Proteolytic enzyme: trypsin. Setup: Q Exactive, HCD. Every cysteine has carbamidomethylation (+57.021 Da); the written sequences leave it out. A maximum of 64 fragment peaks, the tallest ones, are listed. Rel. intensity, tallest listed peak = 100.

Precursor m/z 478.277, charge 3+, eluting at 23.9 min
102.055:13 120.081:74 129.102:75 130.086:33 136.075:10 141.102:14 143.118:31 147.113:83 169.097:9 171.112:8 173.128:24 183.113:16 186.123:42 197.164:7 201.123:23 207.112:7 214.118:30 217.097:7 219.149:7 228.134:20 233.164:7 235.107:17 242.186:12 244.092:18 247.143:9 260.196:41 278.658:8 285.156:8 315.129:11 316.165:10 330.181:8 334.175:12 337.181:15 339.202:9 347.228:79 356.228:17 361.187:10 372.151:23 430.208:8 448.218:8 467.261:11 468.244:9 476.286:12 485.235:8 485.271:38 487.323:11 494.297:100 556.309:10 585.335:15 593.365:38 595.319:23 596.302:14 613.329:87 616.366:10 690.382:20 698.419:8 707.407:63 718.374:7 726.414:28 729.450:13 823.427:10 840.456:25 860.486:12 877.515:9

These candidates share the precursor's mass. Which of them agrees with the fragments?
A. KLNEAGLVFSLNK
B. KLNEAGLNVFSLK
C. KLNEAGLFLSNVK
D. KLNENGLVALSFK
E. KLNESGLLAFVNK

Option B.

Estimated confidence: high
Assigned peaks: 102.055 (immonium E) | 120.081 (immonium F) | 129.102 (y1-H2O) | 130.086 (y1-NH3) | 143.118 (int. GL-CO) | 147.113 (y1) | 171.112 (int. GL) | 173.128 (int. SL-CO) | 183.113 (int. SL-H2O) | 186.123 (int. NV-CO) | 201.123 (int. SL) | 207.112 (int. FS-CO) | 214.118 (int. NV) | 217.097 (int. FS-H2O) | 219.149 (int. VF-CO) | 228.134 (int. LN) | 235.107 (int. FS) | 242.186 (b2) | 244.092 (int. NE) | 247.143 (int. VF) | 260.196 (y2) | 278.658 (b5^2) | 285.156 (int. GLN) | 315.129 (int. NEA) | 316.165 (int. VFS-H2O) | 334.175 (int. VFS) | 339.202 (b3-NH3) | 347.228 (y3) | 356.228 (b3) | 361.187 (int. NVF) | 372.151 (int. NEAG) | 448.218 (int. NVFS) | 467.261 (b4-H2O) | 468.244 (b4-NH3) | 476.286 (y4-H2O) | 485.271 (b4) | 494.297 (y4) | 556.309 (b5) | 585.335 (a6) | 593.365 (y5) | 595.319 (b6-H2O) | 596.302 (b6-NH3) | 613.329 (b6) | 690.382 (y6-NH3) | 698.419 (a7) | 707.407 (y6) | 726.414 (b7) | 823.427 (b8-NH3) | 840.456 (b8) | 860.486 (y8-NH3) | 877.515 (y8)